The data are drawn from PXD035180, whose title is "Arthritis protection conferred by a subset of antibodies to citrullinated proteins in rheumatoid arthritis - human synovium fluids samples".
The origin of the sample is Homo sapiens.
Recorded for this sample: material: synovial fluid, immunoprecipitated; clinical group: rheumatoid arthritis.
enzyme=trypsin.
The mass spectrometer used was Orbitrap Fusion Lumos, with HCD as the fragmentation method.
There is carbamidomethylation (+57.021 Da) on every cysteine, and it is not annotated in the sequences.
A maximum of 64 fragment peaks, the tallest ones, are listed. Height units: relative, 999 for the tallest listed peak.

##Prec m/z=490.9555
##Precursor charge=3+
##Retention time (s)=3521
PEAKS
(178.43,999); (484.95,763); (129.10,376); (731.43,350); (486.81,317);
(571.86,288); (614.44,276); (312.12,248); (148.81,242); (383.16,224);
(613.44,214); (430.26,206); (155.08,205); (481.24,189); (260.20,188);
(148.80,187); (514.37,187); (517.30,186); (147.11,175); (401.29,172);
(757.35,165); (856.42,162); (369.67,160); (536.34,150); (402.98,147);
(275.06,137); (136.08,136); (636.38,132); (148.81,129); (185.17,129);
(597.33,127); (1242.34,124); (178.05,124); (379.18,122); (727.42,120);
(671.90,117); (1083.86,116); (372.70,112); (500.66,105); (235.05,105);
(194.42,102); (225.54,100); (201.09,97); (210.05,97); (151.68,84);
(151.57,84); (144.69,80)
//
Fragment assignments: 129.10 = y1-18; 147.11 = y1; 260.20 = y2; 312.12 = b3-17; 383.16 = b4-17; 430.26 = y7^2+; 481.24 = b5-18; 484.95 = parent-18^3+; 486.81 = y8^2+; 517.30 = y4; 536.34 = y9^2+; 571.86 = y10^2+; 597.33 = b11-18^2+; 636.38 = y11^2+; 671.90 = y12^2+; 731.43 = y6
Assignment: QAEAVLKTLQELK [very strong, 99%]
Mods: none; Elemental formula: C65H115N17O21; Calculated monoisotopic mass: 1469.8453 Da; Precursor mass error: -0.5 ppm; Share of listed intensity explained: 44%; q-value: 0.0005; Species: Homo sapiens; Neutral mass: 1469.845 Da; Residues the ladder does not order: T8-L9, Q10-E11